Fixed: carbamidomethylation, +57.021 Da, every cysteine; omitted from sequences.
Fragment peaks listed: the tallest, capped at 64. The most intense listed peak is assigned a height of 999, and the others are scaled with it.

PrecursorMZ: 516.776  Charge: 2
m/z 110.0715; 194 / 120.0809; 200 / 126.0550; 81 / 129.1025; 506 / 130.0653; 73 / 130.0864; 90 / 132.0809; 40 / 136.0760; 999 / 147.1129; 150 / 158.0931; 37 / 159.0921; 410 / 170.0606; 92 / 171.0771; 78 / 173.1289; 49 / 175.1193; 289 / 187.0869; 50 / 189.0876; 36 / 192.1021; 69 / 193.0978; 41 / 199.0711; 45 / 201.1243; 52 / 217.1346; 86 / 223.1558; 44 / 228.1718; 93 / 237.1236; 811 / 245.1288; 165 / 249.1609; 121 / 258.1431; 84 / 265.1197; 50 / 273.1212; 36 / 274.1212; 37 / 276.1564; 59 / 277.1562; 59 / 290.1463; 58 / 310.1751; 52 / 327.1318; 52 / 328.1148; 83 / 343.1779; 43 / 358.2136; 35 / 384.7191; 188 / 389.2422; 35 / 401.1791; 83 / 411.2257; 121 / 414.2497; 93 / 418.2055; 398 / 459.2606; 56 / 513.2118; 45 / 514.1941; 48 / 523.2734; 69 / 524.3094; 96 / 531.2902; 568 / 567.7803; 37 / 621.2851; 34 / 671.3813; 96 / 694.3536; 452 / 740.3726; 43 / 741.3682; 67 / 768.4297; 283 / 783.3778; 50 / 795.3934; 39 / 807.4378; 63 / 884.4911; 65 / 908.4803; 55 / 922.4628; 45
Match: TYPFITYK, probability 99%
Formula: C52H73N9O13
Peak labels:
120.0809,F immonium
129.1025,y1-18
130.0864,y1-17
136.0760,Y immonium
147.1129,y1
237.1236,a2
265.1197,b2
310.1751,y2
358.2136,PFI internal
384.7191,y6^2
411.2257,y3
459.2606,PFIT internal
524.3094,y4
671.3813,y5
768.4297,y6

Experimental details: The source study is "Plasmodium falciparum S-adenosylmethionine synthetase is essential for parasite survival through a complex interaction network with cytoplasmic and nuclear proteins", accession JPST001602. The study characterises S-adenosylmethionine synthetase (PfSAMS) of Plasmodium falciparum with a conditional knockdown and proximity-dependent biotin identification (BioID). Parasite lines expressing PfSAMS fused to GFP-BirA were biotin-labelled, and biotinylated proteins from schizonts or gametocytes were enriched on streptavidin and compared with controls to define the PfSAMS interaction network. Experimental condition: organism: Plasmodium falciparum; strain: NF54; extract: streptavidin pull-down of biotinylated proteins; method: nanoLC-MS/MS Orbitrap Exploris 480 DDA positive mode. Cleaved with trypsin. Precursors were fragmented using HCD.